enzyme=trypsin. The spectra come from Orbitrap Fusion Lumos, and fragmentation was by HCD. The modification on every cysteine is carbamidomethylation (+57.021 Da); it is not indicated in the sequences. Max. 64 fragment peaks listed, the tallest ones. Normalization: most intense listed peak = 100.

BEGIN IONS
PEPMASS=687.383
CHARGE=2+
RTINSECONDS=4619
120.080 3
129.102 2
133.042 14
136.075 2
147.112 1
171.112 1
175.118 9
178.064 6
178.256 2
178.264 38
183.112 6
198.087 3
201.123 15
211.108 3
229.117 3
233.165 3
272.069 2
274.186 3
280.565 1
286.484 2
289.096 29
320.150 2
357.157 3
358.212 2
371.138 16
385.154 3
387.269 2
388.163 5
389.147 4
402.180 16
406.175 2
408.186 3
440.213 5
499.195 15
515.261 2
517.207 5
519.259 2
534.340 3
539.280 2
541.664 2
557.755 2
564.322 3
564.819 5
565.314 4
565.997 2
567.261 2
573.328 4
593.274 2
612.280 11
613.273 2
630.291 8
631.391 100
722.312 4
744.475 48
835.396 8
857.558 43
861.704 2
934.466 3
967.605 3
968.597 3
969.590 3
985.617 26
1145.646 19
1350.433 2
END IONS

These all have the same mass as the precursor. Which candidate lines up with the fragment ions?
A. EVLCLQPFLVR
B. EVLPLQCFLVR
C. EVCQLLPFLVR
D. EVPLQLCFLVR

C

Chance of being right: 99%
Interpreted peaks:
m/z 631.391: y5
m/z 744.475: y6
m/z 857.558: y7
m/z 289.096: int CQ
m/z 985.617: y8
m/z 1145.646: y9
m/z 371.138: b3-H2O
m/z 402.180: int CQL
m/z 201.123: a2
m/z 499.195: b4-H2O
m/z 133.042: Imm-C(cam)
m/z 612.280: b5-H2O
m/z 175.118: y1
m/z 630.291: b5
m/z 517.207: b4
m/z 388.163: int VCQ
m/z 564.819: y9-NH3++
m/z 573.328: y9++
m/z 389.147: b3
m/z 229.117: b2
m/z 120.080: Imm-F
m/z 274.186: y2
m/z 211.108: b2-H2O
m/z 534.340: y4
m/z 968.597: y8-NH3
m/z 358.212: int LPF
m/z 515.261: int CQLL
m/z 387.269: y3